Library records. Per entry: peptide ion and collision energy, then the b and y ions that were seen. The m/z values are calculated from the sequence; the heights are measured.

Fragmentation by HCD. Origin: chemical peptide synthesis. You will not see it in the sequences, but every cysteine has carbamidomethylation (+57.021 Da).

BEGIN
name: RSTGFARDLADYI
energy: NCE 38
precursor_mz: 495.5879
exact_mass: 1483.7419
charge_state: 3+
# Product m/z,norm. int.,annotation
132.102,14,y1
295.165,2,y2
388.712,3,b7(2+)
402.210,2,b4
446.225,17,b8(2+)
502.767,6,b9(2+)
538.286,7,b10(2+)
549.278,2,b5
595.799,100,b11(2+)
620.315,2,b6
677.331,3,b12(2+)
END

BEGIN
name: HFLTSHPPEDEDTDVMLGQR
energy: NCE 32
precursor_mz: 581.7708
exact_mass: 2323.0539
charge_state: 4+
# Product m/z,norm. int.,annotation
175.119,15,y1
237.145,2,y4(2+)
285.135,22,b2
302.665,4,y5(2+)
303.178,5,y2
360.199,70,y3
398.219,4,b3
473.283,67,y4
523.756,5,b9(2+)
581.270,12,b10(2+)
586.298,5,b5
604.324,61,y5
645.791,14,b11(2+)
704.306,5,y12(2+)
723.357,18,b6
753.828,4,b13(2+)
811.342,100,b14(2+)
818.419,7,y7
820.410,2,b7
860.876,18,b15(2+)
END

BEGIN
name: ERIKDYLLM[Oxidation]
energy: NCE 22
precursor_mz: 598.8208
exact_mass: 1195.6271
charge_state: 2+
# Product m/z,norm. int.,annotation
166.053,80,y1
279.137,60,y2
516.298,100,b8(2+)
534.299,40,y8(2+)
555.285,40,y4
642.357,40,b5
918.504,60,b7
1031.588,80,b8
END